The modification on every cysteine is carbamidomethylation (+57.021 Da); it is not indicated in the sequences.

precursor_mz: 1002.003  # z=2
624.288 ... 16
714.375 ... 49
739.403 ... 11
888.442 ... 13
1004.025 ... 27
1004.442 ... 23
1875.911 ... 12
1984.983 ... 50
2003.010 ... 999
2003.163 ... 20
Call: KTCAYTNHTVLPEALER
Chance of being right: 0.60
Observed mass: 2001.991 Da
Annotation:
624.288 ... 16 b5
714.375 ... 49 y6
739.403 ... 11 n/a
888.442 ... 13 n/a
1004.025 ... 27 n/a
1004.442 ... 23 n/a
1875.911 ... 12 n/a
1984.983 ... 50 n/a
2003.010 ... 999 parent
2003.163 ... 20 n/a

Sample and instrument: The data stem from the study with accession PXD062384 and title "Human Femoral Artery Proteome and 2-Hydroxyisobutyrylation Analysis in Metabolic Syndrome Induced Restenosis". Biological source: Homo sapiens. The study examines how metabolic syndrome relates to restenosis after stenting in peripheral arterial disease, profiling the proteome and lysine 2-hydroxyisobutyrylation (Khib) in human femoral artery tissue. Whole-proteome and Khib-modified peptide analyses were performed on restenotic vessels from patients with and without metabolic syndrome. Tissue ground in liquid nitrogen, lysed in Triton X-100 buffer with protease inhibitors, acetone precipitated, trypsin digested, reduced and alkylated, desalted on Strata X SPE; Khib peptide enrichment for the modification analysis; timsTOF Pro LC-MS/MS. Enzyme: trypsin. The measurements were made on timsTOF Pro. Note that fragments of known charge are reported as if singly charged.